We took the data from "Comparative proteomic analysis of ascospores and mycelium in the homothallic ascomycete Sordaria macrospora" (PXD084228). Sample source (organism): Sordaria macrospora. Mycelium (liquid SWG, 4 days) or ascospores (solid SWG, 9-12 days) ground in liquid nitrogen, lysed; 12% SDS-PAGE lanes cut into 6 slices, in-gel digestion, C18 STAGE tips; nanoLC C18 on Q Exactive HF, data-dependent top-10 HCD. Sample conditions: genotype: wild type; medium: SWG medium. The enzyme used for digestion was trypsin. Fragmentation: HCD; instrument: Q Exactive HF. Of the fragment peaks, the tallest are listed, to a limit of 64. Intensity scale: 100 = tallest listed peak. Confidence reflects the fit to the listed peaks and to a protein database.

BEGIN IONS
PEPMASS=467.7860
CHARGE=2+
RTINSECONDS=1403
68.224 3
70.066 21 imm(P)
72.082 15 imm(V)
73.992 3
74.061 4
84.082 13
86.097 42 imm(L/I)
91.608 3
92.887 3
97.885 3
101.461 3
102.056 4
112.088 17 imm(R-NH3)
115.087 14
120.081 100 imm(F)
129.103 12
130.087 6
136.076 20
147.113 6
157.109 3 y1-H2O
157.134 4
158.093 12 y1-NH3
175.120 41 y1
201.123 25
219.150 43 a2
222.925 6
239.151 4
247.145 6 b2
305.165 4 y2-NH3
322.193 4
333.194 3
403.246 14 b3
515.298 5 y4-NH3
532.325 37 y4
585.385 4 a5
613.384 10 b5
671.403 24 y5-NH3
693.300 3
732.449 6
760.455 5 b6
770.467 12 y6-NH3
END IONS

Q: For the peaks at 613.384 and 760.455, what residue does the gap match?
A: Observed 147.071, residue mass 147.068, matched to phenylalanine (F).

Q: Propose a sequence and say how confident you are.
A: FVRPLFR
Reliability: 98%
Next best: none